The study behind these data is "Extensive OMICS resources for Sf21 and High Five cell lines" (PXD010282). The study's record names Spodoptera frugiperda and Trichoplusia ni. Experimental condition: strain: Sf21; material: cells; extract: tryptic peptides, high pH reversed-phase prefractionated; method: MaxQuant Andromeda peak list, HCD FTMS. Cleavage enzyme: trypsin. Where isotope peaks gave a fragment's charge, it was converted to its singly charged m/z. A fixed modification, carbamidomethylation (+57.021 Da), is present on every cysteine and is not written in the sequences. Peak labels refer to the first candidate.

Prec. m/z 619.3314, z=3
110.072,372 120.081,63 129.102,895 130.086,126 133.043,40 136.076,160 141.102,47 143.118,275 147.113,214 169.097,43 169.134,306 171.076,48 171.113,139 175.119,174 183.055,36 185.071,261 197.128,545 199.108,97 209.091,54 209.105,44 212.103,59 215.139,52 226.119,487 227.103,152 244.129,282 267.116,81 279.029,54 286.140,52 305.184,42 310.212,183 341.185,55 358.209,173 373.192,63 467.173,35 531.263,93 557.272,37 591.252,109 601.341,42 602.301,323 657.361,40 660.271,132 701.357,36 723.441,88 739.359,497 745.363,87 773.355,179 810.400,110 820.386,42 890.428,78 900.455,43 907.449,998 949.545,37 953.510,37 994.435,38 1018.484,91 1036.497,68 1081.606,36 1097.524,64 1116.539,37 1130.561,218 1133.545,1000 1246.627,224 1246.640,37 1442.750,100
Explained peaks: 110.072 is H immonium, 141.102 is PA-CO internal, 143.118 is a2, 169.097 is PA internal, 169.134 is PV-CO internal, 171.113 is b2, 175.119 is y1, 197.128 is PV internal, 199.108 is b4-NH3++, 209.091 is PE-H2O internal, 209.105 is AH internal, 227.103 is PE internal, 244.129 is DK internal, 286.140 is b3, 310.212 is PVL internal, 341.185 is DKP internal, 531.263 is y4, 602.301 is y5, 723.441 is b7, 739.359 is y6, 810.400 is y7, 890.428 is y8-NH3, 907.449 is y8, 1018.484 is y9-H2O, 1036.497 is y9, 1133.545 is y10, 1246.627 is y11, 1442.750 is y13
Best match: AVDKPVLPEPAHAQNNR [99%]
Modifications: none | Calculated monoisotopic mass: 1854.9700 Da | Error: +1.3 ppm | Bonds covered: 12 of 16 | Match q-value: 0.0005 | Measured neutral mass: 1854.972 Da